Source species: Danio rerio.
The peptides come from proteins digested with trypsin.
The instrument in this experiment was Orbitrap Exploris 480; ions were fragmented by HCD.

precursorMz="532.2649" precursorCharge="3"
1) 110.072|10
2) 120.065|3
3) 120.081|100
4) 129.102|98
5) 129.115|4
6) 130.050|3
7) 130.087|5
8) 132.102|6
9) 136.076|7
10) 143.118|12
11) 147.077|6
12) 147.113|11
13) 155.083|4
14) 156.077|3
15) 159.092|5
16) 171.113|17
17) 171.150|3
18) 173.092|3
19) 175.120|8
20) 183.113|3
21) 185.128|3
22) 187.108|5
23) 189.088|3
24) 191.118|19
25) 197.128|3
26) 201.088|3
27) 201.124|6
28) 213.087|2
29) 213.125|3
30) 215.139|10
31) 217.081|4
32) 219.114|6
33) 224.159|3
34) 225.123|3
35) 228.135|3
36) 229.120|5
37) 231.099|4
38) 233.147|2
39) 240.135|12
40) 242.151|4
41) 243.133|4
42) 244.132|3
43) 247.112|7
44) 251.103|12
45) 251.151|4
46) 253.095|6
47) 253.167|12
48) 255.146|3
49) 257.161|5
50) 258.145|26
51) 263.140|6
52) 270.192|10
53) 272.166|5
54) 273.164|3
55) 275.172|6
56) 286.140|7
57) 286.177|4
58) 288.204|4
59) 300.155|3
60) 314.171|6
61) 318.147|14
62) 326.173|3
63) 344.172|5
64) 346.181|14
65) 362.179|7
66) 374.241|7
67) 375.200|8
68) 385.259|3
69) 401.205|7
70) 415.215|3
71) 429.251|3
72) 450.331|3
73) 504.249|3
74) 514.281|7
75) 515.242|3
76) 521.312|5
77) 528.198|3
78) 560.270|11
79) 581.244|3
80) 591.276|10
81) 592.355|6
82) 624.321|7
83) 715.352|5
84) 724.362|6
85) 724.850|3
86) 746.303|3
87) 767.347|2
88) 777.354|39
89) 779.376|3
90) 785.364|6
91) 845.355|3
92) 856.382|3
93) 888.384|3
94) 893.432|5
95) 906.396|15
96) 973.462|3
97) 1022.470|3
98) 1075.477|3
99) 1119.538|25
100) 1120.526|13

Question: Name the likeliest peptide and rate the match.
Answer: FAEKPEDGEAFVQK
Estimated confidence: 99%

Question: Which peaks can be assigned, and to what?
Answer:
y1+	147.113
y2+	275.172
y3+	374.241
y4+	521.312
y5+	592.355
y8+	893.432
y9+	1022.470
y10+	1119.538
y10++	560.270
y11++	624.321
y13++	724.362
b2+	219.114
b13++	724.850
y1-H2O+	129.102
y1-NH3+	130.087
y2-H2O+	257.161
y2-NH3+	258.145
y13-H2O++	715.352
b8-H2O+	856.382
a2+	191.118
int(PEDGE)	528.198
imm(F)	120.081

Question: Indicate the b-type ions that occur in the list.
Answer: b2 and b13.